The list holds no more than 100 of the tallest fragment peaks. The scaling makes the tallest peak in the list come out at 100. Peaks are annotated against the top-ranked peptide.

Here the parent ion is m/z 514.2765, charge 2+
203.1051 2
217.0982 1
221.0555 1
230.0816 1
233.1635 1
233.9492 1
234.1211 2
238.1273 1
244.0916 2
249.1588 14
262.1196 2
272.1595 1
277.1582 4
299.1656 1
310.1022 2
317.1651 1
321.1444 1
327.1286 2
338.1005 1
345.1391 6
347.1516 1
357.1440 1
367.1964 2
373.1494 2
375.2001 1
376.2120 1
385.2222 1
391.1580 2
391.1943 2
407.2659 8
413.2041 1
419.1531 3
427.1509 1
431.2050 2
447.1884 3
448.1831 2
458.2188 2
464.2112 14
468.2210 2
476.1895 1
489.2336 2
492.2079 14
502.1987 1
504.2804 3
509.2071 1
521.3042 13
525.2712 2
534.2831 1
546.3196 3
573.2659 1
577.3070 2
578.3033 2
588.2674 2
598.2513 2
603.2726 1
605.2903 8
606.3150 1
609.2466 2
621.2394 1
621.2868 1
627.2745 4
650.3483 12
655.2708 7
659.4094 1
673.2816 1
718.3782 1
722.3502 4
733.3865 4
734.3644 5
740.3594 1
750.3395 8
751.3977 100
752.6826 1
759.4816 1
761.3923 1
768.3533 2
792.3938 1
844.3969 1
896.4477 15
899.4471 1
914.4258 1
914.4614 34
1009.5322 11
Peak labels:
751.3977: y6
914.4614: y7
896.4477: y7-H2O
249.1588: a2
492.2079: int(TENF)
521.3042: y4
650.3483: y5
750.3395: b6-H2O
407.2659: y3
345.1391: int(TEN)
734.3644: y6-NH3
277.1582: b2
733.3865: y6-H2O
504.2804: y4-NH3
391.1580: int(ENF)
768.3533: b6
367.1964: y6-H2O++
489.2336: b4-H2O
327.1286: int(TEN-H2O)
262.1196: int(NF)
244.0916: int(EN)
234.1211: int(NF-CO)
373.1494: int(ENF-H2O)
375.2001: int(NFL)
317.1651: y5-NH3++
603.2726: b5-H2O
621.2868: b5
740.3594: a6
Best match: LYTENFLK
Conf.: 0.99
Other possibilities: none close
Mods: none | Formula: C49H74N10O14 | Error: -0.1 ppm | Share of listed intensity explained: 68% | Bonds covered: 6 of 7 | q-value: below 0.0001 | Protein: Probable aminopeptidase YDR415C (YDR415C, Q04033) | Organism: Saccharomyces cerevisiae | Observed mass: 1026.538 Da

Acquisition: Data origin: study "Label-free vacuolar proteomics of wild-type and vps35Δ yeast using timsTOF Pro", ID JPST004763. The sample is from Saccharomyces cerevisiae. Conditions of this sample: strain: BY4741; material: isolated vacuoles; genotype: wild type; time: stationary phase. The sample was digested using trypsin. The data come from timsTOF Pro.